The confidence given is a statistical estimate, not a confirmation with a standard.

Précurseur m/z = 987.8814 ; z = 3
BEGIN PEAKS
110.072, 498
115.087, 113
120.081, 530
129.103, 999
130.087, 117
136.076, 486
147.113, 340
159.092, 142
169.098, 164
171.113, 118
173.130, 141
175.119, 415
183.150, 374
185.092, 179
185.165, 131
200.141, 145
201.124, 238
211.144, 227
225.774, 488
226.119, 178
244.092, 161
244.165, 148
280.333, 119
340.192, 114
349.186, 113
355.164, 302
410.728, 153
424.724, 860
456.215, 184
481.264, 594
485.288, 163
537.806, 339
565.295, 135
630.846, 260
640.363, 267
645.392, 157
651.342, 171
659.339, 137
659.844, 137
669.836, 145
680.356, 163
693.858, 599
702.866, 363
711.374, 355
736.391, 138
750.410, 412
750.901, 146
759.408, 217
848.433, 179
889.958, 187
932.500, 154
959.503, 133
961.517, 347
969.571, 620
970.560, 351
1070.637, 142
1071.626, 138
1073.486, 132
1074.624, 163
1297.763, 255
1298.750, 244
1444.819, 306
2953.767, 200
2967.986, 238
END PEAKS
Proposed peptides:
1. SARPAVEHLIGEGSIFGGLTPQVVQASLK (0.99)
Modifications: none; Molecular formula: C132H217N37O40; Precursor mass error: +4.7 ppm; Explained intensity: 63%; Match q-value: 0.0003; Protein: Cupin type-1 domain-containing protein (LOC123113029, A0A3B6LSA0); Position in protein: 301-329; Organism: Triticum aestivum; Measured neutral mass: 2960.622 Da; Order not fixed by the main ion series: S1-E7, G11-E12, P21-V23, V24-L28
Peak identities: y1 = 147.113, y6 = 645.392, y9 = 969.571, y9++ = 485.288, y10 = 1070.637, y13 = 1297.763, y14 = 1444.819, b7 = 711.374, b8 = 848.433, b8++ = 424.724, b9 = 961.517, b9++ = 481.264, b10 = 1074.624, b10++ = 537.806, b12++ = 630.846, b13++ = 659.339, b14++ = 702.866, b15++ = 759.408, b18++ = 889.958, y1-H2O = 129.103, y1-NH3 = 130.087, y4-NH3++ = 201.124, y13-H2O++ = 640.363, b14-H2O++ = 693.858, b15-H2O++ = 750.410, b15-NH3++ = 750.901, internal-PA = 169.098, internal-AV = 171.113, internal-PQ = 226.119, internal-GEG = 244.092, H immonium = 110.072, F immonium = 120.081, b13++ iso1 = 659.844

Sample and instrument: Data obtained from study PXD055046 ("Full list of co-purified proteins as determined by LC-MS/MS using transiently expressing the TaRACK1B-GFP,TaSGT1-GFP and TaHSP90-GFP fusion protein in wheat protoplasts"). The sample under study is from Triticum aestivum. Experimental condition: material: protoplasts; genotype: transient expression of TaSGT1-GFP; treatment: bait TaSGT1-GFP; time: 16 h after transfection; extract: immunoprecipitation eluate. Digestion of the proteins employed trypsin. Fragmentation by HCD.